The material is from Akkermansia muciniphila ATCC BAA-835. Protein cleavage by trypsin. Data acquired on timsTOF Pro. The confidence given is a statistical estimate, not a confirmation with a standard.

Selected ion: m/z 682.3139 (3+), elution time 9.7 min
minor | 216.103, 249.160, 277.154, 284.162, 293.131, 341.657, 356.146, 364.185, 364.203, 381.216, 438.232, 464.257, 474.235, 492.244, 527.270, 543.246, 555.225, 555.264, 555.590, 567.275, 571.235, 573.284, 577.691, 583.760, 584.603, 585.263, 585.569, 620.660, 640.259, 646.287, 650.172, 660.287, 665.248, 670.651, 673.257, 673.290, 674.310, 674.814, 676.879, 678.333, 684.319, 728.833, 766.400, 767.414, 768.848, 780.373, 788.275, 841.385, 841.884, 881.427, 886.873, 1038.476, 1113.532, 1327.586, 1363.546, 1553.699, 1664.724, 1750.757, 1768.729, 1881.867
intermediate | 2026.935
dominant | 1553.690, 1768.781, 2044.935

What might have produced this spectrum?
YLSQPEESTEDAKEYQK (near certain, 99%)

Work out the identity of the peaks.
438.232 (y(3)), 567.275 (y(4)), 766.400 (y(6)), 881.427 (y(7)), 1327.586 (y(11)), 728.833 (y(12)++), 1553.699 (y(13)), 841.385 (y(14)++), 1768.781 (y(15)), 1881.867 (y(16)), 277.154 (b(2)), 364.185 (b(3)), 492.244 (b(4)), 678.333 (y(5)-NH3), 768.848 (y(13)-NH3++), 1664.724 (y(14)-NH3), 1750.757 (y(15)-H2O), 474.235 (b(4)-H2O), 249.160 (a(2)), 2044.935 (precursor), 356.146 (PEE internal), 841.884 (y(14)++ isotope)

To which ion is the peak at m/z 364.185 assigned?
The annotation at m/z 364.185 is b(3), which stands for the first 3 residues (YLS), charge 1+.